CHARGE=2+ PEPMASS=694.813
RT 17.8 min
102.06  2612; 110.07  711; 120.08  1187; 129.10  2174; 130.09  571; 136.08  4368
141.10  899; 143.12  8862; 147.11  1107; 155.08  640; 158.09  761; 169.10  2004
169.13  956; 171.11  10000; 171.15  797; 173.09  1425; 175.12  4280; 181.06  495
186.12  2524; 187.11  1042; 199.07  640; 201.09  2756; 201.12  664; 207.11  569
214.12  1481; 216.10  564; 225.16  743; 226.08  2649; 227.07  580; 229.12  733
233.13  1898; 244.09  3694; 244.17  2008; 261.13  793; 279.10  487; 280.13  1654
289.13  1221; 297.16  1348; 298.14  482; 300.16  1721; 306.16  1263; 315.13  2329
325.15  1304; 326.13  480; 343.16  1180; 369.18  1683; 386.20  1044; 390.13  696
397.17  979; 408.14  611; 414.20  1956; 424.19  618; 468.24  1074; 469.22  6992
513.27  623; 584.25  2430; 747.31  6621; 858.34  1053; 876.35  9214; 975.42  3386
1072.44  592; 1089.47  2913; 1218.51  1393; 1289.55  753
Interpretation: VAENVEYDYMR
Estimated probability: 99%
Calculated mass: 1387.6078 Da
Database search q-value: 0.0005
Precursor neutral mass: 1387.611 Da
Order not shown by the fragments: none
Peaks accounted for: 175.12 (y(1)); 306.16 (y(2)); 469.22 (y(3)); 584.25 (y(4)); 747.31 (y(5)); 876.35 (y(6)); 975.42 (y(7)); 1089.47 (y(8)); 1218.51 (y(9)); 1289.55 (y(10)); 171.11 (b(2)); 300.16 (b(3)); 414.20 (b(4)); 513.27 (b(5)); 158.09 (y(1)-NH3); 289.13 (y(2)-NH3); 858.34 (y(6)-H2O); 1072.44 (y(8)-NH3); 397.17 (b(4)-NH3); 143.12 (a(2)); 386.20 (a(4)); 173.09 (int(AE-CO)); 186.12 (int(NV-CO)); 201.09 (int(AE)); 201.12 (int(VE-CO)); 214.12 (int(NV)); 216.10 (int(EN-CO)); 226.08 (int(EN-H2O)); 229.12 (int(VE)); 244.09 (int(EN)); 279.10 (int(YD)); 315.13 (int(AEN)); 325.15 (int(ENV-H2O)); 343.16 (int(ENV)); 390.13 (int(EYD-H2O)); 408.14 (int(EYD)); 102.06 (E immonium); 136.08 (Y immonium)

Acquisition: Proteins were digested with trypsin. Which instrument and fragmentation? Q Exactive and HCD.